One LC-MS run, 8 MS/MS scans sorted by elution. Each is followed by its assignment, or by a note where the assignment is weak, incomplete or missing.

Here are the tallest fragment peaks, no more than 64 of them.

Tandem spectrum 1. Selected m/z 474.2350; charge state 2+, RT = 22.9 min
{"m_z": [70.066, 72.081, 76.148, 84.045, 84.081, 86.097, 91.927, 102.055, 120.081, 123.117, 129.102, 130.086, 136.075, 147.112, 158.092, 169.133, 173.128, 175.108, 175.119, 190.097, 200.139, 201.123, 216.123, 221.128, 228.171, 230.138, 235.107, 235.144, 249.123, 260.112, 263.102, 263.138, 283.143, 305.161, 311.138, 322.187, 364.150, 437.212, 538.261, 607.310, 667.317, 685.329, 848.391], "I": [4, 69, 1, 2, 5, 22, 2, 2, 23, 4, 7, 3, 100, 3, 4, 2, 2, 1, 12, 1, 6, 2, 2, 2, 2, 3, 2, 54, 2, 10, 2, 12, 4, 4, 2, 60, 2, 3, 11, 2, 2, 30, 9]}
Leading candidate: no confident match

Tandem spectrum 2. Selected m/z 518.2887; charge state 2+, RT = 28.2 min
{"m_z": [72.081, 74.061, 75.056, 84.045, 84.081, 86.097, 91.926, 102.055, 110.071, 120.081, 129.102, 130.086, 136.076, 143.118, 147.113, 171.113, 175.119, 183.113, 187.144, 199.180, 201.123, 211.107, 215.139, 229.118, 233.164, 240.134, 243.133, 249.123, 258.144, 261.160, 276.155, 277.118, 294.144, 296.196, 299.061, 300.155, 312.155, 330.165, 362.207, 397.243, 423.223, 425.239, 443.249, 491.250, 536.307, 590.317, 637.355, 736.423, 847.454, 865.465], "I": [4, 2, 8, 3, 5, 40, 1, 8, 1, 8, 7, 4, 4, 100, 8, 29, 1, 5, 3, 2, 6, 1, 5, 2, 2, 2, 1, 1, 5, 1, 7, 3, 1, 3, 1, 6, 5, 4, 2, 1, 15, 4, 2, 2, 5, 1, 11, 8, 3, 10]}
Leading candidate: unknown

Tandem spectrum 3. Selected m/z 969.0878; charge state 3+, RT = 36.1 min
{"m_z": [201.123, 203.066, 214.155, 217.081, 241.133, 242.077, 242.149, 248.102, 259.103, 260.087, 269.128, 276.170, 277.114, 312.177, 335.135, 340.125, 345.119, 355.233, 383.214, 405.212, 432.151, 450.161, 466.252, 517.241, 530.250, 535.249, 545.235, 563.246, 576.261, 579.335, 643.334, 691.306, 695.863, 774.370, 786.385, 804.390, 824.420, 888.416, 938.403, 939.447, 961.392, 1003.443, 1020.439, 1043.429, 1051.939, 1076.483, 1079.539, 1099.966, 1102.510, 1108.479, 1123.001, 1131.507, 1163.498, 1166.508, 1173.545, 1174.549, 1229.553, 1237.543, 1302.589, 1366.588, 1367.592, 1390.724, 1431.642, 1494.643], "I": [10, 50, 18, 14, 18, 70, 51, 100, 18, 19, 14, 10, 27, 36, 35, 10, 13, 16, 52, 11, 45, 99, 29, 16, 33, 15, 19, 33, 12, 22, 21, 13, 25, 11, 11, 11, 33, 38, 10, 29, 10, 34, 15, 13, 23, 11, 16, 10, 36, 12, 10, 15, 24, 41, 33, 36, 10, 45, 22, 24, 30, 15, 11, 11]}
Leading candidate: DSGW(+3.99)IQLYSENNQEAYDNMLM(+15.99)AHR
Confidence: strong, 90%
Ions assigned: y2+ at 312.177 | y3+ at 383.214 | y4+ at 530.250 | y5+ at 643.334 | y6+ at 774.370 | y7+ at 888.416 | y8+ at 1003.443 | y9+ at 1166.508 | y10+ at 1237.543 | y11+ at 1366.588 | y12+ at 1494.643 | b2+ at 203.066 | b3+ at 260.087 | b4+ at 450.161 | b5+ at 563.246 | b6+ at 691.306 | b7+ at 804.390 | y4-CH4SO+ at 466.252 | y5-CH4SO+ at 579.335 | y7-CH4SO+ at 824.420 | y8-CH4SO+ at 939.447 | y9-CH4SO+ at 1102.510 | y10-CH4SO+ at 1173.545 | y11-CH4SO+ at 1302.589 | y16-NH3++ at 961.392 | y19-NH3++ at 1163.498 | b3-H2O+ at 242.077 | b4-H2O+ at 432.151 | b5-H2O+ at 545.235 | b7-H2O+ at 786.385 | a5+ at 535.249 | int(IQ-CO) at 214.155 | int(SE) at 217.081 | int(IQ) at 242.149 | int(GW(+3.99)) at 248.102 | int(SGW(+3.99)) at 335.135 | int(IQL) at 355.233 | int(QLY) at 405.212 | y10-CH4SO+ iso1 at 1174.549 | y11+ iso1 at 1367.592

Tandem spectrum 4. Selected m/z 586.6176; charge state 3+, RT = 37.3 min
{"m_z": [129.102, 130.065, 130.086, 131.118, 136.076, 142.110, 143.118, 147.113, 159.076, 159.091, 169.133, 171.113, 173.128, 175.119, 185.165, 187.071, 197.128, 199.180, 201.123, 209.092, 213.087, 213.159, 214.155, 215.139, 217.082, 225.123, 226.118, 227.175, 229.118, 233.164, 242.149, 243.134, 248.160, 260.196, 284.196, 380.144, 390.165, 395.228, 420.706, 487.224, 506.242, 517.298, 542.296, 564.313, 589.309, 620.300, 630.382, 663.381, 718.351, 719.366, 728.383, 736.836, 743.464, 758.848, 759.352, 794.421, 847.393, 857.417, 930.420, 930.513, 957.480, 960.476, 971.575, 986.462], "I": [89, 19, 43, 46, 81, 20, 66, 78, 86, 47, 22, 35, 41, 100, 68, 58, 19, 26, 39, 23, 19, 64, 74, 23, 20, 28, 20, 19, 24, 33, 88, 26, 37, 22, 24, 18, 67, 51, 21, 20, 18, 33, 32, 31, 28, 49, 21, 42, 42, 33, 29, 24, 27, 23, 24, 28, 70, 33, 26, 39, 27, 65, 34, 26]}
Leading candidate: IQLVGDDLFVTNTER, carrying a calcium ion in place of two protons (+37.947 Da) at an undetermined site
Confidence: weak, 40%
Ions assigned: y1+ at 175.119 | y5+ at 620.300 | y6+ at 719.366 | y13++ at 758.848 | b2+ at 242.149 | b2-NH3+ at 225.123 | a2+ at 214.155 | y13++ iso1 at 759.352

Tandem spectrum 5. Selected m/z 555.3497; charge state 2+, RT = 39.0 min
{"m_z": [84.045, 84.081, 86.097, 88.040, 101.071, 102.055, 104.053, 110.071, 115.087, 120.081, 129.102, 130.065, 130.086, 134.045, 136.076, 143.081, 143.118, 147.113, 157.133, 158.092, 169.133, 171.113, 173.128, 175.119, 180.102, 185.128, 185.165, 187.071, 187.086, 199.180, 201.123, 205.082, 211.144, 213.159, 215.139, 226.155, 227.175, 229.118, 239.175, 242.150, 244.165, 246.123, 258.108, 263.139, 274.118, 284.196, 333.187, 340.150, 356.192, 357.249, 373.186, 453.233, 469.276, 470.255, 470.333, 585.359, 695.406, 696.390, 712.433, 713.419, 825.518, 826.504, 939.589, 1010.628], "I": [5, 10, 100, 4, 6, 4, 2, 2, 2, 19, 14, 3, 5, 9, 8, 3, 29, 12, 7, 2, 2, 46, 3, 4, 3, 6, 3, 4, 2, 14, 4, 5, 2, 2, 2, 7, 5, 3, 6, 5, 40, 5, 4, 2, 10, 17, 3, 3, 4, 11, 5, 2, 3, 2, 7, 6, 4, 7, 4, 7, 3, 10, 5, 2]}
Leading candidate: VALLQN(+0.98)LLPK
Confidence: very strong, 98%
Ions assigned: y1+ at 147.113 | y2+ at 244.165 | y3+ at 357.249 | y4+ at 470.333 | y5+ at 585.359 | y6+ at 713.419 | y7+ at 826.504 | y8+ at 939.589 | y9+ at 1010.628 | b2+ at 171.113 | b3+ at 284.196 | y1-H2O+ at 129.102 | y1-NH3+ at 130.086 | y2-H2O+ at 226.155 | y6-NH3+ at 696.390 | a2+ at 143.118 | int(AL-CO) at 157.133 | int(AL) at 185.128 | int(LL-CO) at 199.180 | int(N(+0.98)L-CO) at 201.123 | int(LP) at 211.144 | int(LL) at 227.175 | int(N(+0.98)L) at 229.118 | int(LQ) at 242.150 | Imm-Q-NH3 at 84.045 | Imm-K-NH3 at 84.081 | Imm-L/I at 86.097 | Imm-Q at 101.071

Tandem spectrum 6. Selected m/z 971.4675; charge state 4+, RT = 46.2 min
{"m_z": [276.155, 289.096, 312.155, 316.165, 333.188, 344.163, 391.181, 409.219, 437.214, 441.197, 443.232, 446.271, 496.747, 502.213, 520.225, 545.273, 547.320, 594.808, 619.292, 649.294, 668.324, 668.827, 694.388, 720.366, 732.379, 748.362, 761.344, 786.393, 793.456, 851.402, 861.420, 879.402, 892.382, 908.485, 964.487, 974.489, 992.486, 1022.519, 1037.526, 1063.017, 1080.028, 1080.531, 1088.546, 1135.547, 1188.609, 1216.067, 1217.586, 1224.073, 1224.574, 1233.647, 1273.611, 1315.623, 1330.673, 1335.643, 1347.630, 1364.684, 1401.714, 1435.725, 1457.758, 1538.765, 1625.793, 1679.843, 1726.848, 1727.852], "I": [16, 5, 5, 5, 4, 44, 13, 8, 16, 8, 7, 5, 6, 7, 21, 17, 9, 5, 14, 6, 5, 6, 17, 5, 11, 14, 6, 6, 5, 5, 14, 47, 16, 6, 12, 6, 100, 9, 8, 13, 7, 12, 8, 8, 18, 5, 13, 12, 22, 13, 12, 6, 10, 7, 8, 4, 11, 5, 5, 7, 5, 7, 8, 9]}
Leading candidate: IGEHPDVMLPVM(+15.99)VC(+57.02)QDGFITSHAIENIELVEDEK at M+2
Confidence: very strong, 99%
Ions assigned: y2+ at 276.155 | y3+ at 391.181 | y4+ at 520.225 | y5+ at 619.292 | y6+ at 732.379 | y7+ at 861.420 | y9+ at 1088.546 | y10+ at 1217.586 | y11+ at 1330.673 | y12+ at 1401.714 | y13+ at 1538.765 | y14+ at 1625.793 | y15+ at 1726.848 | y18++ at 1022.519 | y19++ at 1080.028 | y21++ at 1224.073 | y22++ at 1273.611 | b4+ at 437.214 | b6+ at 649.294 | b7+ at 748.362 | b8+ at 879.402 | b9+ at 992.486 | b9++ at 496.747 | b10++ at 545.273 | b11+ at 1188.609 | b11++ at 594.808 | b12+ at 1335.643 | b12++ at 668.324 | y4-H2O+ at 502.213 | y20-NH3++ at 1135.547 | a4+ at 409.219 | a7+ at 720.366 | a8+ at 851.402 | a9+ at 964.487 | int(C(+57.02)Q) at 289.096 | int(PDV) at 312.155 | int(PVM(+15.99)) at 344.163 | int(PVM(+15.99)V) at 443.232 | b12++ iso1 at 668.827 | y19++ iso1 at 1080.531 | y21++ iso1 at 1224.574 | y15+ iso1 at 1727.852

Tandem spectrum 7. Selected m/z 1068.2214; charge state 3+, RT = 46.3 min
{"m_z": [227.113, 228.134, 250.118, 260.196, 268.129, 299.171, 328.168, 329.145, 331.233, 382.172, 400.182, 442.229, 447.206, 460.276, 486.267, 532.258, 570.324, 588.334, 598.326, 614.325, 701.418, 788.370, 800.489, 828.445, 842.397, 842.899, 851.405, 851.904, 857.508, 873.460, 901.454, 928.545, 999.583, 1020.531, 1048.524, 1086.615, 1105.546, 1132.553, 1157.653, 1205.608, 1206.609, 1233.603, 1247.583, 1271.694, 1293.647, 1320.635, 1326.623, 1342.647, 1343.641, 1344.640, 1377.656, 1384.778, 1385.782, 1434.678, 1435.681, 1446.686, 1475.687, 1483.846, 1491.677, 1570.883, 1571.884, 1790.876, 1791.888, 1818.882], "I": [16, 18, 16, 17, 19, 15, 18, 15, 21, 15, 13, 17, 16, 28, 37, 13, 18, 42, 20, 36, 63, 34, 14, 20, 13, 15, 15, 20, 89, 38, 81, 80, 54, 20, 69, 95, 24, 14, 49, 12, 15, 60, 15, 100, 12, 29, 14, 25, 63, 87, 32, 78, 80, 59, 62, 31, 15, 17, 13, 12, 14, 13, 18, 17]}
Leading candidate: SRLEGAC(+71.04)IFGQSGGPTSVINASAAGVIQEALK
Confidence: moderate, 75%
Ions assigned: y2+ at 260.196 | y3+ at 331.233 | y4+ at 460.276 | y5+ at 588.334 | y6+ at 701.418 | y7+ at 800.489 | y8+ at 857.508 | y9+ at 928.545 | y10+ at 999.583 | y11+ at 1086.615 | y12+ at 1157.653 | y13+ at 1271.694 | y14+ at 1384.778 | y15+ at 1483.846 | y16+ at 1570.883 | b4+ at 486.267 | b6+ at 614.325 | b7+ at 788.370 | b8+ at 901.454 | b9+ at 1048.524 | b10+ at 1105.546 | b11+ at 1233.603 | b12+ at 1320.635 | b13+ at 1377.656 | b14+ at 1434.678 | b18+ at 1818.882 | y5-H2O+ at 570.324 | b2-NH3+ at 227.113 | b8-H2O++ at 442.229 | b17-H2O++ at 851.405 | b17-NH3++ at 851.904 | a8+ at 873.460 | a9+ at 1020.531 | a11+ at 1205.608 | a18+ at 1790.876 | int(IN) at 228.134 | int(INA) at 299.171 | int(QEA) at 329.145 | a11+ iso1 at 1206.609 | y14+ iso1 at 1385.782 | b14+ iso1 at 1435.681 | y16+ iso1 at 1571.884 | a18+ iso1 at 1791.888

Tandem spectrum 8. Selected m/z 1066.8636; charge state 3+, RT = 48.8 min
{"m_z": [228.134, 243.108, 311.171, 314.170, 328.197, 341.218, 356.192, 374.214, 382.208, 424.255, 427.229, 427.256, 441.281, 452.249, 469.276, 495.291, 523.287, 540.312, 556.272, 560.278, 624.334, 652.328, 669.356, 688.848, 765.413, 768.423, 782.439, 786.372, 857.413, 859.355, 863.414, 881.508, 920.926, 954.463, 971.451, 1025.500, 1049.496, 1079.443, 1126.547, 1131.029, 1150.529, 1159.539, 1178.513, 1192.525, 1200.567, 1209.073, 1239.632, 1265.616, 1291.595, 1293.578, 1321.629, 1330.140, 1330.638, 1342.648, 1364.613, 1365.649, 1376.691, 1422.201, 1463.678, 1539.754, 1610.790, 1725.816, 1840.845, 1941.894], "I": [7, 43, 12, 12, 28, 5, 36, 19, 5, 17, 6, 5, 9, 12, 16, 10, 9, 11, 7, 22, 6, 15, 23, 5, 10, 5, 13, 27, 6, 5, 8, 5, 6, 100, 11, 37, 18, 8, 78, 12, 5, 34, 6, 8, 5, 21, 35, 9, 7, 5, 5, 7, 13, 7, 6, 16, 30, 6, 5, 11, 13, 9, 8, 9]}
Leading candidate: GANILAEIVGYGVTN(+0.98)DAYHITAPAPEGEGAAR
Confidence: very strong, 99%
Ions assigned: y4+ at 374.214 | y6+ at 560.278 | y8+ at 786.372 | y9+ at 857.413 | y10+ at 954.463 | y11+ at 1025.500 | y12+ at 1126.547 | y13+ at 1239.632 | y14+ at 1376.691 | y14++ at 688.848 | y15+ at 1539.754 | y16+ at 1610.790 | y17+ at 1725.816 | y17++ at 863.414 | y18+ at 1840.845 | y18++ at 920.926 | y19+ at 1941.894 | y19++ at 971.451 | y21++ at 1049.496 | y22++ at 1131.029 | y23++ at 1159.539 | y24++ at 1209.073 | y25++ at 1265.616 | y26++ at 1330.140 | y27++ at 1365.649 | y28++ at 1422.201 | b3+ at 243.108 | b4+ at 356.192 | b5+ at 469.276 | b6+ at 540.312 | b7+ at 669.356 | b8+ at 782.439 | b9+ at 881.508 | y23-H2O++ at 1150.529 | y24-NH3++ at 1200.567 | y26-NH3++ at 1321.629 | b5-NH3+ at 452.249 | b6-NH3+ at 523.287 | b7-NH3+ at 652.328 | b8-NH3+ at 765.413 | a4+ at 328.197 | a5+ at 441.281 | int(NI) at 228.134 | int(LAE) at 314.170 | int(NIL) at 341.218 | int(ILAE) at 427.256 | y26++ iso1 at 1330.638

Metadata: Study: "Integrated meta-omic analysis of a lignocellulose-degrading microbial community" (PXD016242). The sample: organism: SEM1b microbial consortium (Ruminiclostridium thermocellum, Coprothermobacter proteolyticus, Methanothermobacter thermautotrophicus and others); material: cells from culture; medium: spruce cellulose medium; time: 13 h. The digesting enzyme was trypsin. Acquisition: HCD on Q Exactive.